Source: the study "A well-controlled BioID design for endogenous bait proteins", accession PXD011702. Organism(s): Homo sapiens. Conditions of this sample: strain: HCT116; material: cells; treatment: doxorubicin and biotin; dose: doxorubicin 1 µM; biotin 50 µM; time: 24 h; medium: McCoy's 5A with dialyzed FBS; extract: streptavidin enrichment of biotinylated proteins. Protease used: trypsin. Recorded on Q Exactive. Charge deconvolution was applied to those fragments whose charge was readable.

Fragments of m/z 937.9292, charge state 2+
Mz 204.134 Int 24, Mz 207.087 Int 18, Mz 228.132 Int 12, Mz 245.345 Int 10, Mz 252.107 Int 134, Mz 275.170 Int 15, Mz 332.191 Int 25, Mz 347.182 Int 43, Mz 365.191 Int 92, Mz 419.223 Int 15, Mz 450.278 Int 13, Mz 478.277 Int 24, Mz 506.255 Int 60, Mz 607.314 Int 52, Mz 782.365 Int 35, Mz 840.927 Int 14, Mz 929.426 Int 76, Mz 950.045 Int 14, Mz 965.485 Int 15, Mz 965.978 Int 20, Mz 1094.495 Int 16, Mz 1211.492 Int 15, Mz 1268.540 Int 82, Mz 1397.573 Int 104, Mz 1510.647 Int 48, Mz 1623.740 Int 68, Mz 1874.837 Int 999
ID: NHLFTM[+15.9949]MNVTEQEHK [35%]; or NHLFTMM[+15.9949]NVTEQEHK [25%]
Annotation for the first candidate:
- y12, 1510.647
- y13 +L, 1623.740
- b2 +NH, 252.107
- b3 +L, 365.191
- b3-18, 347.182
- prec-17(2+), 929.426